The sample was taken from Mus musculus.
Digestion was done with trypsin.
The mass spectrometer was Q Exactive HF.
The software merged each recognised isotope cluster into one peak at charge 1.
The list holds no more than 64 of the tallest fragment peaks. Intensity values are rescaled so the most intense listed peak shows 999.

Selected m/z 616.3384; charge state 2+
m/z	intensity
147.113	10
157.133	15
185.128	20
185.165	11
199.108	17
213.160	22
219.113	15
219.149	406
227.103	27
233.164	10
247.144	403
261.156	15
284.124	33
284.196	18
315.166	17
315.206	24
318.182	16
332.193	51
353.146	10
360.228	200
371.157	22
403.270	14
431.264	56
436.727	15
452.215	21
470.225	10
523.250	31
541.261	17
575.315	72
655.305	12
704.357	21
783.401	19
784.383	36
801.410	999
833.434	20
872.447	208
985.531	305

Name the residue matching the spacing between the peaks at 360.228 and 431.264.
Gap 71.036: alanine (A), residue mass 71.037.

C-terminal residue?
K (lysine).

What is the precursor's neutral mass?
First m/z − 1.00728, then × 2: 1230.662 Da.

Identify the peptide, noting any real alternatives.
FVLAPEGSVANK
Probability correct: 0.99
Other candidates: n/a

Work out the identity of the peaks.
801.41 = b8, 219.15 = a2, 247.14 = b2, 985.53 = y10, 872.45 = y9, 360.23 = b3, 575.32 = y6, 431.26 = b4, 332.19 = y3, 784.38 = y8-NH3, 284.12 = int(PEG), 227.10 = int(PE), 213.16 = int(VL), 371.16 = int(PEGS), 704.36 = y7, 185.13 = int(LA), 783.40 = b8-H2O, 284.20 = int(VLA), 315.17 = y3-NH3, 541.26 = int(PEGSVA), 199.11 = int(PE-CO), 261.16 = y2, 436.73 = y9 2+, 157.13 = int(LA-CO), 403.27 = a4, 185.17 = int(VL-CO), 470.23 = int(PEGSV), 147.11 = y1

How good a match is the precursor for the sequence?
Calculation gives m/z 616.3377, hence an error of +1.1 ppm.

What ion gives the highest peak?
Peak at m/z 801.410, assigned b8: the first 8 residues (FVLAPEGS), charge 1+.

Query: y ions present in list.
y1, y2, y3, y6, y7, y9 and y10.